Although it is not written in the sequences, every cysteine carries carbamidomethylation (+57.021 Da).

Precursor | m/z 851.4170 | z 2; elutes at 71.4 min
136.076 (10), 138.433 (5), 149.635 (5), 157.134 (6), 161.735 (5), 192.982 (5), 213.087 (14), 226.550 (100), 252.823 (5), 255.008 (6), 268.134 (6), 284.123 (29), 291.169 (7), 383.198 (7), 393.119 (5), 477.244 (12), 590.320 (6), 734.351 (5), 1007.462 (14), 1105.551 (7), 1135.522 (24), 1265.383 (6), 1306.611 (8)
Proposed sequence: ALPDAVGAGCEALWGSK
Confidence: fairly confident
Modified residues: only the fixed ones
Monoisotopic mass: 1700.8192 Da
Backbone bonds with an ion: 5 of 16
Observed mass: 1700.819 Da
Fragment ions: 157.134 -> a2; 284.123 -> int PDA; 291.169 -> y3; 477.244 -> y4; 590.320 -> y5; 1007.462 -> y9; 1135.522 -> y11

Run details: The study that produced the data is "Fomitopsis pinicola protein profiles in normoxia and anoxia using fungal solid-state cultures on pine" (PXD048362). The sample material stems from Fomitopsis pinicola. Digestion enzyme: trypsin. Acquisition instrument: Orbitrap Exploris 480.